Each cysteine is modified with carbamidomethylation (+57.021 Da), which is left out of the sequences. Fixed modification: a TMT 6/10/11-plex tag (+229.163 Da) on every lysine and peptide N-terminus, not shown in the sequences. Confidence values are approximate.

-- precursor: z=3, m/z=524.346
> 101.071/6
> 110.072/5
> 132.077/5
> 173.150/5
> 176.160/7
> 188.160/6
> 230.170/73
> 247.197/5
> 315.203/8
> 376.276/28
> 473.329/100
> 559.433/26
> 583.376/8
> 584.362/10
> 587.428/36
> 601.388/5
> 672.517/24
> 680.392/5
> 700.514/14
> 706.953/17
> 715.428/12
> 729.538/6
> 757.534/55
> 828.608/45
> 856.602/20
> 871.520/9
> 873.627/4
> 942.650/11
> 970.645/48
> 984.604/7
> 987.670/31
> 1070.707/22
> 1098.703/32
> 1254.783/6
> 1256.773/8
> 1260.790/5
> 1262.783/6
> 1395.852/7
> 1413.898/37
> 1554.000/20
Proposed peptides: {"KIGVNQPK": "firm, 99%"}
PTMs: only the fixed ones
Chemical formula: C63[13C]12H130N15[15N]3O17
Calculated mass: 1570.0175 Da
Intensity explained: 76%
Cleavages seen: 7 of 7
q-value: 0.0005
From protein: T-complex protein 1 subunit beta (CCT2, P78371)
Protein positions: 223-230
Order not shown by the fragments: none
Fragment matches: 473.329 is y2+; 230.170 is tag ion; 757.534 is b3+; 970.645 is b5+; 828.608 is a4+; 587.428 is b1+; 1098.703 is b6+; 376.276 is y1+; 559.433 is a1+; 672.517 is a2+; 1070.707 is a6+; 856.602 is b4+; 700.514 is b2+; 715.428 is y4+; 942.650 is a5+; 584.362 is y3-NH3+; 871.520 is y6+; 583.376 is y3-H2O+; 984.604 is y7+; 729.538 is a3+; 101.071 is imm Q; 601.388 is y3+

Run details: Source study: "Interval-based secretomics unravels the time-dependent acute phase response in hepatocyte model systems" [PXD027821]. The sample comes from Homo sapiens. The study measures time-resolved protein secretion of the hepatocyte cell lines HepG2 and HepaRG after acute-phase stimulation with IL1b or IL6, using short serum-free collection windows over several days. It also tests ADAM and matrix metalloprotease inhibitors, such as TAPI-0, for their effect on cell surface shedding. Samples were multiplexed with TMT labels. Proteolytic enzyme: trypsin. The mass spectrometer used for acquisition was Q Exactive.